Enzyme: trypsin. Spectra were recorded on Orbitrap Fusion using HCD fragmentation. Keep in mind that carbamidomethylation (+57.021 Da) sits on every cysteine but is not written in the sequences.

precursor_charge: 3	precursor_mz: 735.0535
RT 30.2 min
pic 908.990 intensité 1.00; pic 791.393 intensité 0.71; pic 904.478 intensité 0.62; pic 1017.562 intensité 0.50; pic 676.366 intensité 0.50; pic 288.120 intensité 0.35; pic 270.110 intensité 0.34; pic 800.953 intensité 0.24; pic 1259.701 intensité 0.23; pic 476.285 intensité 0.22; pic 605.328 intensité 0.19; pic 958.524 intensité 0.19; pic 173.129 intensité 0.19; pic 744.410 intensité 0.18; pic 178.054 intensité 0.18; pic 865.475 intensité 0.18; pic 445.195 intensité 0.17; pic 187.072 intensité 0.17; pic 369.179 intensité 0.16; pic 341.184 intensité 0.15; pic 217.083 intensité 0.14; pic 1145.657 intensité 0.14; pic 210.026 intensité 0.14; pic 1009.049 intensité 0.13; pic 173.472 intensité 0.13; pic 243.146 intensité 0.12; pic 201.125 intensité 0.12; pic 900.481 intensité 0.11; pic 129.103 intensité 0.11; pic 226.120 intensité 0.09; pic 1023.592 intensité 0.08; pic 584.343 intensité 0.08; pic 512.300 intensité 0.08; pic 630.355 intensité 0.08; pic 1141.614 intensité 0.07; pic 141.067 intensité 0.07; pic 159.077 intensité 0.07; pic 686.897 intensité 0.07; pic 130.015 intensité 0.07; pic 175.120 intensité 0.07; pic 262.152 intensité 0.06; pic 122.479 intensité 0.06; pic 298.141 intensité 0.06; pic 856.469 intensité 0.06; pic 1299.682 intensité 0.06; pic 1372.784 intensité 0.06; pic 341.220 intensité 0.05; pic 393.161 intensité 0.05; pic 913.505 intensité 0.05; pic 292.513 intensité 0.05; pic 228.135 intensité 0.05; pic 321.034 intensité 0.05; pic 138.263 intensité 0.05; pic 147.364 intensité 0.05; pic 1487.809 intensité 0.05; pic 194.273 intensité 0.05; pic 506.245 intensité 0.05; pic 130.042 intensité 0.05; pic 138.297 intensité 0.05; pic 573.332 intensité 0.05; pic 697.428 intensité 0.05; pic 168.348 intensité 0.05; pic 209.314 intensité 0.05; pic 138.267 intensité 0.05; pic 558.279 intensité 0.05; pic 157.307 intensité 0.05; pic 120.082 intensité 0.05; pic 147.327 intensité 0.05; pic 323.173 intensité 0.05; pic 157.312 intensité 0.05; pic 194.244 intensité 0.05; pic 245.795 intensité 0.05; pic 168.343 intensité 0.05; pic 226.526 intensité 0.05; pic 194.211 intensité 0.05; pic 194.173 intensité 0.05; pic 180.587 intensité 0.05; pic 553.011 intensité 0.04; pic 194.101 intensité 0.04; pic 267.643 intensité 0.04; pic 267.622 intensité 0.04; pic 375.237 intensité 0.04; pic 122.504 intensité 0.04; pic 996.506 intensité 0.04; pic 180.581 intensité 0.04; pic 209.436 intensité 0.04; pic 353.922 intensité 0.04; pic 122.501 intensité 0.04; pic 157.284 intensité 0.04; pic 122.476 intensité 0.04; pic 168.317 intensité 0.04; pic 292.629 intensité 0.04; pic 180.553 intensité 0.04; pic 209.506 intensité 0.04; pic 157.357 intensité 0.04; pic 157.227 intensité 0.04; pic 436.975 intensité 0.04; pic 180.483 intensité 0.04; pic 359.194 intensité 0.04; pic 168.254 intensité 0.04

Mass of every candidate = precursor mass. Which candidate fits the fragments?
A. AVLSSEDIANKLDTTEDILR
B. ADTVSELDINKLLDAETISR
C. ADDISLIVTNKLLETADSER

The answer is ADTVSELDINKLLDAETISR, option B. How many b and y ions does each candidate match? 1 for A, 25 for B and 3 for C.

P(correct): 99%
Labelled peaks: 159.077 = a2+; 173.129 = int TV-CO; 175.120 = y1+; 187.072 = b2+; 201.125 = int TV; 217.083 = int DT; 228.135 = int IN; 243.146 = int NK; 262.152 = y2+; 270.110 = b3-H2O+; 288.120 = b3+; 369.179 = b4-H2O+; 375.237 = y3+; 445.195 = int SELD; 476.285 = y4+; 573.332 = y10++; 605.328 = y5+; 630.355 = y11++; 676.366 = y6+; 686.897 = y12++; 744.410 = y13++; 791.393 = y7+; 800.953 = y14++; 856.469 = y15-H2O++; 865.475 = y15++; 900.481 = y16-NH3++; 904.478 = y8+; 908.990 = y16++; 958.524 = y17++; 1009.049 = y18++; 1017.562 = y9+; 1145.657 = y10+; 1259.701 = y11+; 1299.682 = b12+; 1372.784 = y12+; 1487.809 = y13+